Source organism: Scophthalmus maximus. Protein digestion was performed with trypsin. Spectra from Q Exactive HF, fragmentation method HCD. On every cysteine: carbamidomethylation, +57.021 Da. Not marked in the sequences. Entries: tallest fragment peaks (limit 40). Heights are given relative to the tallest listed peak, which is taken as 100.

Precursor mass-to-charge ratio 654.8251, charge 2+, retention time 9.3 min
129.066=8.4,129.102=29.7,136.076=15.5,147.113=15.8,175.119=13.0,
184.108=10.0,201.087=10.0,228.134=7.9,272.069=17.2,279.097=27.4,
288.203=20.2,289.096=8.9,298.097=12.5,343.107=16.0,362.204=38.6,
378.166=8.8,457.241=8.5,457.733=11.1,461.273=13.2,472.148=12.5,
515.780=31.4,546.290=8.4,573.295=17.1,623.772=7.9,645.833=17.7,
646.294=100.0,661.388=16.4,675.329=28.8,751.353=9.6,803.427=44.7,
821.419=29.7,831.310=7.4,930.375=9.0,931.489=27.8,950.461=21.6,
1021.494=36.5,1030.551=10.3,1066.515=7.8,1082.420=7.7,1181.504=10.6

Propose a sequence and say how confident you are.
YDVQKEEELR (very strong, 99%)

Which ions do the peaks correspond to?
136.076,imm Y
175.119,y1
279.097,b2
288.203,y2
378.166,b3
457.241,y7-H2O^2+
457.733,y7-NH3^2+
515.780,y8^2+
546.290,y4
573.295,y9^2+
675.329,y5
803.427,y6
931.489,y7
1030.551,y8
Further peaks fit a co-eluting peptide: QCAECSLVSQK, charge 2, m/z 655.30; its peaks: y1 147.113, b2 289.096, y3 362.204, y4 461.273, y6 661.388, y7 821.419, y8 950.461, y9 1021.494